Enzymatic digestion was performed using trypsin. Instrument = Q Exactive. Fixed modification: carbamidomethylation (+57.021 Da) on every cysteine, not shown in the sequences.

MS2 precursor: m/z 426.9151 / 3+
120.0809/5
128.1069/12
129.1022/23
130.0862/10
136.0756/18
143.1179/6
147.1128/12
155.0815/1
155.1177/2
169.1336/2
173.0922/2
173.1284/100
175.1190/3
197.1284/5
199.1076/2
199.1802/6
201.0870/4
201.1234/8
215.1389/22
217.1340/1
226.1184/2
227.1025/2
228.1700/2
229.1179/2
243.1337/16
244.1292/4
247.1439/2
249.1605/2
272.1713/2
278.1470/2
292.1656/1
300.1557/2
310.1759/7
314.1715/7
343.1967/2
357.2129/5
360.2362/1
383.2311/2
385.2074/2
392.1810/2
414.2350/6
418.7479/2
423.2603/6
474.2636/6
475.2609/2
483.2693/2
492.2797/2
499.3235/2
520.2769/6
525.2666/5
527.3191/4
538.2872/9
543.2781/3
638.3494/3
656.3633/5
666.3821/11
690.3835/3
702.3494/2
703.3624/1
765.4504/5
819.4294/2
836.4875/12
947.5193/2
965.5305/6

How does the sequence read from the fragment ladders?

The precursor ion (m/z 426.9151, charge 3+) has a neutral mass of 1277.723 Da.

y series, reading in from the C-terminus, initial value water plus a proton (19.018):
y1 147.1128: +128.0950 = K
y2 310.1759: +163.0631 = Y
y3 423.2603: +113.0844 = L/I
y4 538.2872: +115.0269 = D
y5 666.3821: +128.0949 = K
y6 765.4504: +99.0683 = V
y7 836.4875: +71.0371 = A
y8 965.5305: +129.0430 = E
How far from the last y ion to MH+? 313.20 = an open gap

Together the steps give {313.20}EAVKDLYK, with each open stretch written as its mass. L is written for L/I.

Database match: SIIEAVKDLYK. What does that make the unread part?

- SII: calculated 313.200, observed 313.20
Its calculated mass is 1277.723 Da, and the precursor gives 1277.723.

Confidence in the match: 99%
Ion assignments:
173.1284  a2
129.1022  y1-H2O
215.1389  IE-CO internal
136.0756  imm. Y
243.1337  IE internal
147.1128  y1
836.4875  y7
666.3821  y5
130.0862  y1-NH3
538.2872  y4
201.1234  b2
314.1715  IEA internal
310.1759  y2
474.2636  y8-H2O++
965.5305  y8
520.2769  y4-H2O
423.2603  y3
414.2350  AVKD internal
765.4504  y6
357.2129  KDL internal
244.1292  KD internal
201.0870  EA internal
418.7479  y7++
947.5193  y8-H2O
173.0922  EA-CO internal
229.1179  DL internal
483.2693  y8++
343.1967  VKD internal
228.1700  VK internal
392.1810  DLY internal
300.1557  EAV internal
383.2311  y6++
292.1656  y2-H2O